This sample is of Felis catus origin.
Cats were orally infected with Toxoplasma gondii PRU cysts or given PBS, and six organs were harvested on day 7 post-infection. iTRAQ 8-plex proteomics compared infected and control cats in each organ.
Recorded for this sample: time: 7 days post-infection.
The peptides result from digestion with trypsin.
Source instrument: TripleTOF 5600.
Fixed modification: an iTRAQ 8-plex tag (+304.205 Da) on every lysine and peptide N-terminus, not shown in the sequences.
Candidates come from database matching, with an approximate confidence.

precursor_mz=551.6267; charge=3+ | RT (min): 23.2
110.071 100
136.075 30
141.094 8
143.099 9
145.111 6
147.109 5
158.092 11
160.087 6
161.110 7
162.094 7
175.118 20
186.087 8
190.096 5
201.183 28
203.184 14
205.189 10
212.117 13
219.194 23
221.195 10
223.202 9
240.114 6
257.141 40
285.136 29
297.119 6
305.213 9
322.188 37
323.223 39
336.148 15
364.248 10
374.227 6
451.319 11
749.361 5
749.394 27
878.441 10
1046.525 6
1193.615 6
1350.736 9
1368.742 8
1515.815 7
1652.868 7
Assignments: 175.118 [y1 +R], 322.188 [y2 +F], 749.394 [y6], 878.441 [y7 +E], 158.092 [y1-NH3], 1046.525 [y9-H2O], 1193.615 [y10-H2O], 1652.868 [precursor], 110.071 [H immonium], 305.213 [whole tag]
Matches:
  HFSVEGQLEFR (good, 90%)
Formula: C68[13C]7H113N20[15N]O21; Theoretical neutral mass: 1651.8625 Da; Error: -2.6 ppm; Intensity explained: 37%; Bond coverage: 4 of 10; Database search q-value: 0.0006; Observed mass: 1651.858 Da; Residues the ladder does not order: H1-V4, G6-E9